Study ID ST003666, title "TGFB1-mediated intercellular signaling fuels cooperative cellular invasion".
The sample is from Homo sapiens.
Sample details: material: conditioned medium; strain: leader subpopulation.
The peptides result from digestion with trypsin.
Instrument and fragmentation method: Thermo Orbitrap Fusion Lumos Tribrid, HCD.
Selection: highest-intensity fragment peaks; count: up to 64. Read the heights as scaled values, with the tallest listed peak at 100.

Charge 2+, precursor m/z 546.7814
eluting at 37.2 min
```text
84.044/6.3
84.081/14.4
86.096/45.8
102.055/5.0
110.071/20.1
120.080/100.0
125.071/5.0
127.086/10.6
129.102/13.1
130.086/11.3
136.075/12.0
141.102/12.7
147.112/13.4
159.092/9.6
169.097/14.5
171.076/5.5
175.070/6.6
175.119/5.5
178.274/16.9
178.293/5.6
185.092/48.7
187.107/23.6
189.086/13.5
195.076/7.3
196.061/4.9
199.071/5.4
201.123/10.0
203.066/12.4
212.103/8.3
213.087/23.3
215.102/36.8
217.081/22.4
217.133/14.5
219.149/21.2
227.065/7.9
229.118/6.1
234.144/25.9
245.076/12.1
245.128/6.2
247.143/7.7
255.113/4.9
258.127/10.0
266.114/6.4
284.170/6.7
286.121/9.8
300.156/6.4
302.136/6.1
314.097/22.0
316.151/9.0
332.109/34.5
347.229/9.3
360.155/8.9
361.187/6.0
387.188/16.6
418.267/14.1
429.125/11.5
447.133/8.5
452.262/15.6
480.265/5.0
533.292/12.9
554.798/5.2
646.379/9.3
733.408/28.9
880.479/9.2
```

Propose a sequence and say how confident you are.
DPFSLDALSK (very high)

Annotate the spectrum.
immonium K-NH3 (84.081), immonium L/I (86.096), immonium F (120.080), y1-H2O (129.102), y1-NH3 (130.086), y1 (147.112), a2 (185.092), b2-H2O (195.076), internal SL (201.123), b2 (213.087), internal PF-CO (217.133), internal LD (229.118), y2 (234.144), internal PF (245.128), internal LDA (300.156), internal SLD (316.151), y3 (347.229), b3 (360.155), internal SLDA (387.188), y4 (418.267), y9-H2O(2+) (480.265), y5 (533.292), y6 (646.379), y7 (733.408), y8 (880.479)

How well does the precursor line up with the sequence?
Taking 546.7822 as the calculated m/z, the error equals -1.5 ppm.

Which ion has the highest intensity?
m/z 120.080: immonium F, the immonium ion of phenylalanine.

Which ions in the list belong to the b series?
b2 and b3.

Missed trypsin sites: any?
There are none.